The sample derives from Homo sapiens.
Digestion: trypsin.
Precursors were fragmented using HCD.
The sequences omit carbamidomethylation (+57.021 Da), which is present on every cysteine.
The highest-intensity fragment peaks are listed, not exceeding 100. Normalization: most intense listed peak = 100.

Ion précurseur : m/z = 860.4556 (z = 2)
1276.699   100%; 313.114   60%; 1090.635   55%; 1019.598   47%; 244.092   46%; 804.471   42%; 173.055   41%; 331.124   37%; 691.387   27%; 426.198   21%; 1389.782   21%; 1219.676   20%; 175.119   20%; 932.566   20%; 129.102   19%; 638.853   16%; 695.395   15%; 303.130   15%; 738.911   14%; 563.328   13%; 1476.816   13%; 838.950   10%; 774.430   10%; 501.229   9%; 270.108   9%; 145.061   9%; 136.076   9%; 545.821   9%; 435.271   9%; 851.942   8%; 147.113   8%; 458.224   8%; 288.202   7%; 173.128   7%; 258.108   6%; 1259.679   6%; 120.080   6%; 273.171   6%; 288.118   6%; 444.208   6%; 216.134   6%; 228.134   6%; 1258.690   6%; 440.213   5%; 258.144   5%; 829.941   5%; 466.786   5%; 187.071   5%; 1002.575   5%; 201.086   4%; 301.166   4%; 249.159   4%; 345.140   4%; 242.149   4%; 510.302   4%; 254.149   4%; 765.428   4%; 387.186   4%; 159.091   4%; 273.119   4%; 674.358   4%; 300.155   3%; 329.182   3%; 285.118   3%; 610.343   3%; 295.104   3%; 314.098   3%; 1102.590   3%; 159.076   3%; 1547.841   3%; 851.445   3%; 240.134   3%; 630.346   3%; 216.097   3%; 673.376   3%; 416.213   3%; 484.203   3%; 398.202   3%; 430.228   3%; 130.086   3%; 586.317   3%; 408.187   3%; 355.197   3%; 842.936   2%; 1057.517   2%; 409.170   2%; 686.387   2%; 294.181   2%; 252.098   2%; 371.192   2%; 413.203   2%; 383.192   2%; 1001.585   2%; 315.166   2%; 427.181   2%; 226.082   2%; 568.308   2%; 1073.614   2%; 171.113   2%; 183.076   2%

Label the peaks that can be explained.
175.119 y1; 288.202 y2; 435.271 y3; 563.328 y4; 691.387 y5; 804.471 y6; 932.566 y7; 466.786 y7++; 1019.598 y8; 510.302 y8++; 1090.635 y9; 545.821 y9++; 1219.676 y10; 610.343 y10++; 1276.699 y11; 638.853 y11++; 1389.782 y12; 695.395 y12++; 1476.816 y13; 738.911 y13++; 1547.841 y14; 774.430 y14++; 173.055 b1; 244.092 b2; 331.124 b3; 444.208 b4; 501.229 b5; 674.358 y5-NH3; 1001.585 y8-H2O; 1002.575 y8-NH3; 1073.614 y9-NH3; 1258.690 y11-H2O; 1259.679 y11-NH3; 630.346 y11-NH3++; 686.387 y12-H2O++; 765.428 y14-H2O++; 226.082 b2-H2O; 313.114 b3-H2O; 426.198 b4-H2O; 145.061 a1; 216.097 a2; 303.130 a3; 416.213 a4; 851.445 parent-H2O++; 851.942 parent-NH3++; 159.076 internal AS; 171.113 internal LG; 183.076 internal EA-H2O; 187.071 internal GE; 201.086 internal EA; 216.134 internal SK; 240.134 internal SLG-H2O; 242.149 internal LQ; 258.108 internal GEA; 258.144 internal SLG; 270.108 internal EAS-H2O; 288.118 internal EAS; 300.155 internal LGE; 329.182 internal ASLG; 345.140 internal GEAS; 371.192 internal LGEA; 387.186 internal SLGE; 120.080 imm. F

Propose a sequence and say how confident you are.
(carb)-EASLGEASKLQQFLR
Estimated confidence: very high, 99%

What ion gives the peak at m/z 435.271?
m/z 435.271 is labelled y3, which refers to the last 3 residues (FLR), charge 1+.

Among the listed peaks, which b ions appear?
b1, b2, b3, b4 and b5.

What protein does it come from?
Spectrin beta chain, non-erythrocytic 1 (SPTBN1, Q01082), residues 1055 to 1069.